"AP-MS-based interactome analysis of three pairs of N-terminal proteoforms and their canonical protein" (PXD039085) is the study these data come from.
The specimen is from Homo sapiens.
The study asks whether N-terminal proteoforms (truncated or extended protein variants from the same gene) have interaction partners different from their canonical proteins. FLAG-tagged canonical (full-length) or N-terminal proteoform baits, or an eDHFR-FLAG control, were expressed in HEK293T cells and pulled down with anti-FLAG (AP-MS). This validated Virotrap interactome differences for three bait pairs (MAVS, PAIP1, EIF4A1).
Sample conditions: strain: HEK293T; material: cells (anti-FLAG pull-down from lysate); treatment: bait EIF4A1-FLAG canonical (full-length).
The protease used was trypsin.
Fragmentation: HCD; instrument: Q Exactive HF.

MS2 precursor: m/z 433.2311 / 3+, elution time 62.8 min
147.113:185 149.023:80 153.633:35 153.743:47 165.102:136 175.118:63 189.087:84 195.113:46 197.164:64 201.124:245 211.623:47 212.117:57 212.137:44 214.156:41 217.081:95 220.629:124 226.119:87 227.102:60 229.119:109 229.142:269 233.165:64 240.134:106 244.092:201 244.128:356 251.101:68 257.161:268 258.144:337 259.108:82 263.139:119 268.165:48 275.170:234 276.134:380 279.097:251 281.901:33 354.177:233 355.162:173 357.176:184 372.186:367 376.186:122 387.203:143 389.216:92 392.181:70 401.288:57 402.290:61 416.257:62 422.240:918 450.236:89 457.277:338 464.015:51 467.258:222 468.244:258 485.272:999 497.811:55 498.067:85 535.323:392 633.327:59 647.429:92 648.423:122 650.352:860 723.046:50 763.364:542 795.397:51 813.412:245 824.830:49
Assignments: y1 +K (147.113) | y2 +Q (275.170) | y3 +F (422.240) | y3++ (211.623) | y4 +I (535.323) | y4++ (268.165) | y5 +D (650.352) | y6 +Y (813.412) | b2 +KD (244.128) | b3 +Q (372.186) | b4 +I (485.272) | b6 +YD (763.364) | y2-H2O (257.161) | y2-NH3 (258.144) | y5-NH3 (633.327) | y6-H2O (795.397) | b2-H2O (226.119) | b2-NH3 (227.102) | b3-H2O (354.177) | b3-NH3 (355.162) | b4-H2O (467.258) | b4-NH3 (468.244) | a4 (457.277) | int. DI-CO (201.124) | int. DI (229.119) | int. DQ (244.092) | int. YD-CO (251.101) | int. FQ (276.134) | int. YD (279.097) | int. DQI (357.176) | int. DIF (376.186) | int. IFQ (389.216) | int. IYD (392.181)
Proposed peptide: KDQIYDIFQK
Probability: 99%
Other candidates: none
Chemical formula: C60H92N14O18
Precursor error: +0.1 ppm
Intensity explained: 78%
Cleavages seen: 8 of 9
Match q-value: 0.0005
Measured neutral mass: 1296.671 Da
Specificity: one end was not made by the enzyme